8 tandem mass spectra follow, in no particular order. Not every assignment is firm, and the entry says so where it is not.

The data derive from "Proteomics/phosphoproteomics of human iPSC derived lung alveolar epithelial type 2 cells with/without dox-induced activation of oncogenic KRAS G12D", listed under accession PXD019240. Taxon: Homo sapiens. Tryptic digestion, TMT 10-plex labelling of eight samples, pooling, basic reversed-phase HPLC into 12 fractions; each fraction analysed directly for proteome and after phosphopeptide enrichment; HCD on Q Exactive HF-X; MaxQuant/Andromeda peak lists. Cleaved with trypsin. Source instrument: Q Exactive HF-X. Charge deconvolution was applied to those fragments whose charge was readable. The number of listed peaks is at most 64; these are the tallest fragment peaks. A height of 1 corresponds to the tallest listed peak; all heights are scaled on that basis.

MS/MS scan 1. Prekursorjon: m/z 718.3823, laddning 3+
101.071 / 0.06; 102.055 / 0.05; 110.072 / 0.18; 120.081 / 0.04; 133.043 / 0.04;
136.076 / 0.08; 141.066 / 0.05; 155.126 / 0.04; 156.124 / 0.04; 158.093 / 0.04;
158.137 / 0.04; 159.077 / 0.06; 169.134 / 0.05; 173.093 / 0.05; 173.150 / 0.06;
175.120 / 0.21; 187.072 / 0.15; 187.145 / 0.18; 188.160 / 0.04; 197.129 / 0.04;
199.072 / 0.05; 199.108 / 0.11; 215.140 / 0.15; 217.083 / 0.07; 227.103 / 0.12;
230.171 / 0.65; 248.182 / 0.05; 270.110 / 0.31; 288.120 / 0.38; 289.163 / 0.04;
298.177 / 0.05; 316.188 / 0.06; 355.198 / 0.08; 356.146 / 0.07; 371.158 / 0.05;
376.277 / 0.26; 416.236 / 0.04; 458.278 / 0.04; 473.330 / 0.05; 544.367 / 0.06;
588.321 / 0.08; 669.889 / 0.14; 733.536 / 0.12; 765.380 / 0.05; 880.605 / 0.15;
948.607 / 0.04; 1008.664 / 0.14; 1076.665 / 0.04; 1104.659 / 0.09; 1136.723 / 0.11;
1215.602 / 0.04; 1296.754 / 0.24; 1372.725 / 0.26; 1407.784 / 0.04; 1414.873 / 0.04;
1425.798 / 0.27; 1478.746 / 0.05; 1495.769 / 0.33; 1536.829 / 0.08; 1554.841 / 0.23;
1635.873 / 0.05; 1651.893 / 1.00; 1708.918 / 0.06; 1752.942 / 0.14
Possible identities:
1. ADTLTPEEC[+57.0215]QQFK[+229.1629]K[+229.1629] (prob. 99%)
Matched peaks:
376.277	y1
733.536	y2
880.605	y3
1008.664	y4
1136.723	y5
1296.754	y6
1425.798	y7
1554.841	y8
1651.893	y9
1752.942	y10
187.072	b2
288.120	b3
1407.784	y7-18
1536.829	y8-18
270.110	b3-18
159.077	a2
187.145	TL-28 internal
197.129	TL-18 internal
199.072	DT-18 internal
199.108	TP internal
215.140	TL internal
217.083	DT internal
227.103	PE internal
298.177	TLT-18 internal
316.188	TLT internal
356.146	PEE internal
101.071	immonium Q
102.055	immonium E
120.081	immonium F
133.043	immonium C(cam)
230.171	tag ion

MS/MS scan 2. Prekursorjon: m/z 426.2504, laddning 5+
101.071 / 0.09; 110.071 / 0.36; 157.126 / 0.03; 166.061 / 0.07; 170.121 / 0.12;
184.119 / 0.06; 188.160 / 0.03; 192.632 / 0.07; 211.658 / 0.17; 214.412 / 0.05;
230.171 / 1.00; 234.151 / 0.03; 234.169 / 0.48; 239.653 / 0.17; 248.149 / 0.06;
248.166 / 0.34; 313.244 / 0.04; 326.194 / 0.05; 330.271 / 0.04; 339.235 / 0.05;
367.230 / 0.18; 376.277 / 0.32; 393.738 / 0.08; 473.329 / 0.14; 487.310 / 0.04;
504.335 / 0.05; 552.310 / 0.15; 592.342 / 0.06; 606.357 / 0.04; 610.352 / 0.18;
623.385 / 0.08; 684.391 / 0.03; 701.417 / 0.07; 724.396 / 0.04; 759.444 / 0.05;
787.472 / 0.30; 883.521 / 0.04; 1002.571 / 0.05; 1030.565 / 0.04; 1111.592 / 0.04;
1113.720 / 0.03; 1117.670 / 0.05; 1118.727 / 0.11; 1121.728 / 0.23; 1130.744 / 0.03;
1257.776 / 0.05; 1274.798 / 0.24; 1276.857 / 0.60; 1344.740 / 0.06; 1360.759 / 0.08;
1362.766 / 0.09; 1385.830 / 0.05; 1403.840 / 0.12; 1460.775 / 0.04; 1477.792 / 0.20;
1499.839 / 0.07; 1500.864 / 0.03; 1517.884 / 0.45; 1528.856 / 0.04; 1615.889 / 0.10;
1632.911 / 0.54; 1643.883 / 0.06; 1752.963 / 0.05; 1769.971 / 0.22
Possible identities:
1. [+229.1629]-KHDNEGSGSK[+229.1629]RPK[+229.1629] (prob. 90%)
Matched peaks:
376.277	y1
473.329	y2
1130.744	y6
1274.798	y8
1403.840	y9
1517.884	y10
759.444	y10^2+
1632.911	y11
1769.971	y12
248.166	b2^2+
610.352	b3
724.396	b4
552.310	b11^3+
1113.720	y6-17
1257.776	y8-17
1385.830	y9-18
1500.864	y10-17
1615.889	y11-17
239.653	b2-17^2+
592.342	b3-18
330.271	a1
110.071	immonium H
230.171	tag ion

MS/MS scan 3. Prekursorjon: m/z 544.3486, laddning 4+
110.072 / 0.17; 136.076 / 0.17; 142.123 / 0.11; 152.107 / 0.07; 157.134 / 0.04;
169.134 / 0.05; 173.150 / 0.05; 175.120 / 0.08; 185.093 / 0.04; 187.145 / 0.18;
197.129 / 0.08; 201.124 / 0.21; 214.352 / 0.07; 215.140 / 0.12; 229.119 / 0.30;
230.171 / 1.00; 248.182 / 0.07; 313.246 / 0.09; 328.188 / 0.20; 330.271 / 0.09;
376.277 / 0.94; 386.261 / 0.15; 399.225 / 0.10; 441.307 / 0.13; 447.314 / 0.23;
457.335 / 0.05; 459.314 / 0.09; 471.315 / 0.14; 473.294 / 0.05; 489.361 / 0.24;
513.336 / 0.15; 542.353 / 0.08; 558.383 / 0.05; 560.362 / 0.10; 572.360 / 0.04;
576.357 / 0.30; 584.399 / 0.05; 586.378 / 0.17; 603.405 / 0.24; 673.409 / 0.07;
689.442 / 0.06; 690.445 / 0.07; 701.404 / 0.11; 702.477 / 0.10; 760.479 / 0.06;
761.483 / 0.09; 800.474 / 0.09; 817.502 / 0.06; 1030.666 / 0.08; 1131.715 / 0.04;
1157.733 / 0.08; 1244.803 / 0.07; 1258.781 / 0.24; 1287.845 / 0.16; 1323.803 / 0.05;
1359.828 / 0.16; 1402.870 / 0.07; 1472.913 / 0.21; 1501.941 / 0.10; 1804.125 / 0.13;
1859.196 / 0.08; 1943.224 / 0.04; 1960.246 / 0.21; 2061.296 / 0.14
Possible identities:
1. LTTK[+229.1629]VDK[+229.1629]LDVNIK[+229.1629] (prob. 99%)
Matched peaks:
376.277	y1
489.361	y2
603.405	y3
702.477	y4
817.502	y5
1287.845	y7
1402.870	y8
1501.941	y9
1859.196	y10
1960.246	y11
2061.296	y12
215.140	b2
1244.803	b7
1472.913	b9
586.378	y3-17
800.474	y5-17
1943.224	y11-17
197.129	b2-18
187.145	a2
328.188	LDV internal
542.353	TTK[+229.1629]-18 internal
558.383	TK[+229.1629]V internal
560.362	TTK[+229.1629] internal
572.360	K[+229.1629]VD internal
673.409	TK[+229.1629]VD internal
701.404	DK[+229.1629]LD internal
230.171	tag ion

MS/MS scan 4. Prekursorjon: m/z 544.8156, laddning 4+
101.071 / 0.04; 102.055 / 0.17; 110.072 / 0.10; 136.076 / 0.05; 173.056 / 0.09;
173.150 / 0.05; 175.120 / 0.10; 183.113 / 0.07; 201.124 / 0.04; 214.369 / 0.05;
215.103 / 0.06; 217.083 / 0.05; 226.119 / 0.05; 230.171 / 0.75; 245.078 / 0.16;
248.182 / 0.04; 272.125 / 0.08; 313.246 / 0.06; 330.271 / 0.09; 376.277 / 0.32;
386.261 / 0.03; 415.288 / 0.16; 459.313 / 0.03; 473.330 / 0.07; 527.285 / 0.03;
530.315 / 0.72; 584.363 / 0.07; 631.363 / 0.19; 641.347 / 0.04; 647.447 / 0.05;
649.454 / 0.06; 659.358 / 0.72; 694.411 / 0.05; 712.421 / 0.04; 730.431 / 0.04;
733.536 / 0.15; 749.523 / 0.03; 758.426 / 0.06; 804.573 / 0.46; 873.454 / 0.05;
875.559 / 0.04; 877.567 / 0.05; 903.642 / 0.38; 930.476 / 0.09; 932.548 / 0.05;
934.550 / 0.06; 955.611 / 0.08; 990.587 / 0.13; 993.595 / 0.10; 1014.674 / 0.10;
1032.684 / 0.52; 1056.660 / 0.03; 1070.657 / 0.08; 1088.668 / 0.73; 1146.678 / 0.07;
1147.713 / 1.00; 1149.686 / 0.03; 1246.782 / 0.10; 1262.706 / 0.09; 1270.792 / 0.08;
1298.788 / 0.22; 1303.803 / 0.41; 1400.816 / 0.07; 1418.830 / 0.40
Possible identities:
1. [+229.1629]-KGDEVDGVDEVAK[+229.1629]K[+229.1629] (prob. 70%)
2. K[+229.1629]GDEVDGVDEVAK[+229.1629]K[+229.1629] (prob. 30%)
The site of the modification is ambiguous.
Matched peaks for the first candidate:
376.277	y1
733.536	y2
804.573	y3
903.642	y4
1032.684	y5
1147.713	y6
1246.782	y7
1303.803	y8
1418.830	y9
415.288	b2
530.315	b3
659.358	b4
758.426	b5
873.454	b6
930.476	b7
1014.674	y5-18
1400.816	y9-18
641.347	b4-18
330.271	a1
631.363	a4
730.431	a5
173.056	GD internal
215.103	VD internal
217.083	DE-28 internal
245.078	DE internal
272.125	VDG internal
102.055	immonium E
230.171	tag ion

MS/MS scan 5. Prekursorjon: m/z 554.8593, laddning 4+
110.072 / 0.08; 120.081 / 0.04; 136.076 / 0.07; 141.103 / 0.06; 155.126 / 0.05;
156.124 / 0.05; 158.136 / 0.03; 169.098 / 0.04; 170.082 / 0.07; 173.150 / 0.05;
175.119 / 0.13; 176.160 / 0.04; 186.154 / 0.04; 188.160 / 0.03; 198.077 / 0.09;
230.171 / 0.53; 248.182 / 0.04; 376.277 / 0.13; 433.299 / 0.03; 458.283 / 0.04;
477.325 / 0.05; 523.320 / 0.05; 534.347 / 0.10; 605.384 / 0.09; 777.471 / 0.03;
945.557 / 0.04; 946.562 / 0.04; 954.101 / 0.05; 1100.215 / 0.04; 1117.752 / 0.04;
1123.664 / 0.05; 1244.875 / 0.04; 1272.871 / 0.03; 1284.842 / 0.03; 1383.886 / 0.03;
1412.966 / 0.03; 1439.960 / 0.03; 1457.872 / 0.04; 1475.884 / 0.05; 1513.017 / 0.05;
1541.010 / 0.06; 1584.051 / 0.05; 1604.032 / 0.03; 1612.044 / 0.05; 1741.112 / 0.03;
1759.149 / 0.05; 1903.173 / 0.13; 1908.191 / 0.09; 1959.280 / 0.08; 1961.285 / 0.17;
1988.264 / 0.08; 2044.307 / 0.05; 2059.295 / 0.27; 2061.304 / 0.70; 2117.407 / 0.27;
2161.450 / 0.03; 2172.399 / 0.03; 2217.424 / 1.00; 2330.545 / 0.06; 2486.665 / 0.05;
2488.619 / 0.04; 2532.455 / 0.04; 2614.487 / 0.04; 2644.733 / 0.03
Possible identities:
1. [+229.1629]-K[+100.0160]VK[+229.1629]K[+229.1629]PATAAGTK[+229.1629] (prob. 40%)
2. another sequence or form (prob. 60%)
Matched peaks:
376.277	y1
477.325	y2
534.347	y3
605.384	y4
777.471	y6
945.557	y8
1759.149	y11
458.283	b1
1439.960	b6
1541.010	b7
1612.044	b8
1513.017	a7
1584.051	a8
230.171	tag ion

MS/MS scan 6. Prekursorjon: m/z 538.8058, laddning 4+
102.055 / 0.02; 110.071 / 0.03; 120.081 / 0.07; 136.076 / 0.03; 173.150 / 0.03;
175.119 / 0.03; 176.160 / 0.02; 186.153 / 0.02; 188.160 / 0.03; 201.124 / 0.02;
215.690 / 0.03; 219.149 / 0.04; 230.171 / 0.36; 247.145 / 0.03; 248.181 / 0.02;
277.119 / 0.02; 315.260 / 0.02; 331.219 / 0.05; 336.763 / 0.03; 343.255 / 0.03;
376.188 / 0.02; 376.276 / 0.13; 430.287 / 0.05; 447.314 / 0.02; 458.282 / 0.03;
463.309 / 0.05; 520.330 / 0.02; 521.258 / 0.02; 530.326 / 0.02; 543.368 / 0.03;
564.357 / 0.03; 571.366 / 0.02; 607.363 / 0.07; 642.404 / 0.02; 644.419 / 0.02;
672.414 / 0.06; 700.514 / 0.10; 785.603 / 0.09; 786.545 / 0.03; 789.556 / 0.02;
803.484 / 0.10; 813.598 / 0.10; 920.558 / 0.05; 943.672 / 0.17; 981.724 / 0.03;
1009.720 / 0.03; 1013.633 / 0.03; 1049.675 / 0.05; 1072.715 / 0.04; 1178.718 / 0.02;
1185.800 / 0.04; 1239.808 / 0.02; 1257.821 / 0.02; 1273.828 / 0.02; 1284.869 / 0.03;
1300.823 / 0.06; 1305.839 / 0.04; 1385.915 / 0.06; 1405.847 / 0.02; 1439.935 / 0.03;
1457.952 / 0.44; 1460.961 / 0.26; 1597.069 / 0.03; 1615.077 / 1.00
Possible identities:
1. VFEVNASNLEK[+229.1629]QTSK[+229.1629] (prob. 90%)
Matched peaks:
376.276	y1
463.309	y2
564.357	y3
1049.675	y5
1178.718	y6
1405.847	y8
247.145	b2
376.188	b3
219.149	a2
102.055	immonium E
120.081	immonium F
230.171	tag ion

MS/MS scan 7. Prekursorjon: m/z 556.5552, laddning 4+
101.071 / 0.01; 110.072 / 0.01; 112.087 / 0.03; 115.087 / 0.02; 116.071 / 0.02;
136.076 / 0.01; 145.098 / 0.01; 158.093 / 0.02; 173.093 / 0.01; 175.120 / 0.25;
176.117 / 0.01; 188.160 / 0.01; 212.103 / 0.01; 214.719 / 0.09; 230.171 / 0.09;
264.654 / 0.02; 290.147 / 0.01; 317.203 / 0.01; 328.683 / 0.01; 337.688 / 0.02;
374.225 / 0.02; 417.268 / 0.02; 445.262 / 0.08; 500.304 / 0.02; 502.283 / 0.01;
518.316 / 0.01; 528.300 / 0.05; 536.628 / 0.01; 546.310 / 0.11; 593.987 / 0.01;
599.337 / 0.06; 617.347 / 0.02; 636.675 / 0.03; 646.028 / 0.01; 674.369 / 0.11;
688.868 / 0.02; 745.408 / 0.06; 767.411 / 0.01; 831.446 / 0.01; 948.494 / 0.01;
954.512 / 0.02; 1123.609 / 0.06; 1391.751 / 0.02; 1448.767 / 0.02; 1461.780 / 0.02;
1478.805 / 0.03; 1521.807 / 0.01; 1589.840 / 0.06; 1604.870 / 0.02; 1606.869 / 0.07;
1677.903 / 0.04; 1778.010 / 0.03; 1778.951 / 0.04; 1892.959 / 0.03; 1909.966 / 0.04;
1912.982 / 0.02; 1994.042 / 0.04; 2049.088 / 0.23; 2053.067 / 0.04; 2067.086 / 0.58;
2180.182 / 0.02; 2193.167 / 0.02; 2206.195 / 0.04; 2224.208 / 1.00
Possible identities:
1. [+229.1629]-SGATAGAAGGR[+14.0157]GK[+229.1629]GAYQDR (prob. 85%)
2. another sequence or form (prob. 15%)
Matched peaks:
175.120	y1
290.147	y2
1123.609	y8
1478.805	y12
1606.869	y14
1677.903	y15
1778.951	y16
317.203	b1
374.225	b2
445.262	b3
546.310	b4
617.347	b5
674.369	b6
745.408	b7
2049.088	b18
158.093	y1-17
1461.780	y12-17
1589.840	y14-17
528.300	b4-18
599.337	b5-18
417.268	a3
518.316	a4
101.071	immonium Q
112.087	immonium R-17
136.076	immonium Y
230.171	tag ion

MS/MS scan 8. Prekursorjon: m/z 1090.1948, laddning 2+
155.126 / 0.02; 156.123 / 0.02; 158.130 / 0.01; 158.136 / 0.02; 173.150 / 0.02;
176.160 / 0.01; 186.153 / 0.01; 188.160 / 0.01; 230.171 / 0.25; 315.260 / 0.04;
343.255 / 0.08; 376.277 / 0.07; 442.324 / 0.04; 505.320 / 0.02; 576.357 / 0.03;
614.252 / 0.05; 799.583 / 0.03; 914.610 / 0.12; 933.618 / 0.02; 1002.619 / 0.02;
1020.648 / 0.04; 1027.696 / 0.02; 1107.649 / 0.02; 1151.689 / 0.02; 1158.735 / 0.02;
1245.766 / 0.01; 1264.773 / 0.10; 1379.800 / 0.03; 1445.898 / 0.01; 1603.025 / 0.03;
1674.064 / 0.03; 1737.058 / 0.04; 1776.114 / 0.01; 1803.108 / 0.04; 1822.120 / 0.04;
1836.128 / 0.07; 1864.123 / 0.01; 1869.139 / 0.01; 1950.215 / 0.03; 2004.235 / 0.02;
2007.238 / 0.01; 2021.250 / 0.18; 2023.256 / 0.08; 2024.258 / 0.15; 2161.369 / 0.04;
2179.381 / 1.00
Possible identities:
1. [+229.1629]-IVK[+229.1629]DLMSK[+229.1629]AEK[+229.1629] at M+1 (prob. 99%)
Matched peaks:
376.277	y1
505.320	y2
576.357	y3
933.618	y4
1020.648	y5
1151.689	y6
1264.773	y7
1379.800	y8
1737.058	y9
1836.128	y10
343.255	b1
442.324	b2
799.583	b3
914.610	b4
1027.696	b5
1158.735	b6
1245.766	b7
1603.025	b8
1674.064	b9
1803.108	b10
315.260	a1
230.171	tag ion